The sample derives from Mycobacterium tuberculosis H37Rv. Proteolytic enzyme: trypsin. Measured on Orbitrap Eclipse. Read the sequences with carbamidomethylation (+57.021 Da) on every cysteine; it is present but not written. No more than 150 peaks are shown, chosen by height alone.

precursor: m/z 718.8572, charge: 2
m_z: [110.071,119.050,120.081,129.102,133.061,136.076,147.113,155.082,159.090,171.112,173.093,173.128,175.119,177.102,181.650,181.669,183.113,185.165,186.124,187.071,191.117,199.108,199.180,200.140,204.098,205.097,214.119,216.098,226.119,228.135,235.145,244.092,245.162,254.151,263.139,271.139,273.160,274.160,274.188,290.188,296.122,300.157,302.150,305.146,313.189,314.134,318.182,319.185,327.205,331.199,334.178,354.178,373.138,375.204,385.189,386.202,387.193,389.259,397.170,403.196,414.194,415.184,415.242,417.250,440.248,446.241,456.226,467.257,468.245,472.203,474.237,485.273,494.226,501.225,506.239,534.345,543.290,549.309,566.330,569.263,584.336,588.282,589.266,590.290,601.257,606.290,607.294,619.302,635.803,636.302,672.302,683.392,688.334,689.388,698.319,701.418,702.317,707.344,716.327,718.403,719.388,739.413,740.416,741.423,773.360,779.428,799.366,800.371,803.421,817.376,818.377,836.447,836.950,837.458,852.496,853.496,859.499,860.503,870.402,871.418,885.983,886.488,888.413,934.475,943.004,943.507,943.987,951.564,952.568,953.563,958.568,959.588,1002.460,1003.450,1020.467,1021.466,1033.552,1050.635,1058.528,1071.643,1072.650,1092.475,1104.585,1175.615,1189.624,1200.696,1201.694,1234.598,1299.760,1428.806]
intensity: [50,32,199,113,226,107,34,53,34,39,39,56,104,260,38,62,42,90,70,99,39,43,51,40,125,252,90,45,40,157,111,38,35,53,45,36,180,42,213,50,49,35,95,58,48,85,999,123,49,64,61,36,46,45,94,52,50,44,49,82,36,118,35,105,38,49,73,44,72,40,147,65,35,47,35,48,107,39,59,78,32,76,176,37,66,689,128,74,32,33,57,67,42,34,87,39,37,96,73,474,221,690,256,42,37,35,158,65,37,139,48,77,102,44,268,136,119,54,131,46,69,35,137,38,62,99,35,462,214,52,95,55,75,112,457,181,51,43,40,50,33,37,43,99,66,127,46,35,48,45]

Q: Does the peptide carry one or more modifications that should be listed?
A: No, none.

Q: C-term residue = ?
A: Asparagine, i.e. N.

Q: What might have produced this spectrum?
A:
  GFIVPTDTPGFTAN (prob. 99%)

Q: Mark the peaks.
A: F immonium 120.081 | y1 133.061 | a2 177.102 | y2-17 187.071 | y2 204.098 | b2 205.097 | a3 290.188 | internal-PTD-18 296.122 | internal-PGF 302.150 | y3 305.146 | internal-PTD 314.134 | b3 318.182 | b3 isotope 319.185 | internal-TPGF 403.196 | internal-PTDT 415.184 | b4 417.250 | internal-PGFTA 474.237 | y6-18 588.282 | y6-17 589.266 | y6 606.290 | y6 isotope 607.294 | y7 707.344 | y10-18 1002.460 | y10-17 1003.450 | y10 1020.467 | y10 isotope 1021.466

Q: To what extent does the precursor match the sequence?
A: theoretical_mz=718.8564; error=+1.0 ppm.

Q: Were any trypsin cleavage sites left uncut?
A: The peptide contains none.

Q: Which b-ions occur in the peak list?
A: b2, b3 and b4.

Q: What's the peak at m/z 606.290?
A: m/z 606.290 is labelled y6, which refers to the last 6 residues (PGFTAN), charge 1+.